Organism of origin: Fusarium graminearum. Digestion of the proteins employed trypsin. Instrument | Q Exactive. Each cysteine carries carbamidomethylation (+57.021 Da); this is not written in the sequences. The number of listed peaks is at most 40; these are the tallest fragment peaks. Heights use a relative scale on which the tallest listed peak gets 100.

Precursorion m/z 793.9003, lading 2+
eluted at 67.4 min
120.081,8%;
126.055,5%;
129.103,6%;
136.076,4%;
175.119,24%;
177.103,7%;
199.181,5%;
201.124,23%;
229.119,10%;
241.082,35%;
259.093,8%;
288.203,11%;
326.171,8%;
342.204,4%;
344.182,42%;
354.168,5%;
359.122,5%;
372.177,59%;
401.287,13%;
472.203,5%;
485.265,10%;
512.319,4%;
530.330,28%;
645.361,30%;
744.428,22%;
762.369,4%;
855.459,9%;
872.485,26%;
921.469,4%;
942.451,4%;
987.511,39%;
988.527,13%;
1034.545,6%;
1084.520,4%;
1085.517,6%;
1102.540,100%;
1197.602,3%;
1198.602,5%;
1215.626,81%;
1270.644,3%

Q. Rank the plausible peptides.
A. [Acetyl]-TDILDDQVDELLR
Estimated confidence: near certain
Other candidates: none

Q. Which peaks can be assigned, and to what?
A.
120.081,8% n/a;
126.055,5% n/a;
129.103,6% n/a;
136.076,4% n/a;
175.119,24% y1;
177.103,7% n/a;
199.181,5% n/a;
201.124,23% internal DI-CO;
229.119,10% internal DI;
241.082,35% b2-H2O;
259.093,8% b2;
288.203,11% y2;
326.171,8% n/a;
342.204,4% internal DIL;
344.182,42% a3;
354.168,5% b3-H2O;
359.122,5% internal DDQ;
372.177,59% b3;
401.287,13% y3;
472.203,5% internal LDDQ;
485.265,10% b4;
512.319,4% y4-H2O;
530.330,28% y4;
645.361,30% y5;
744.428,22% y6;
762.369,4% n/a;
855.459,9% y7-NH3;
872.485,26% y7;
921.469,4% n/a;
942.451,4% b8;
987.511,39% y8;
988.527,13% n/a;
1034.545,6% n/a;
1084.520,4% y9-H2O;
1085.517,6% y9-NH3;
1102.540,100% y9;
1197.602,3% n/a;
1198.602,5% y10-NH3;
1215.626,81% y10;
1270.644,3% n/a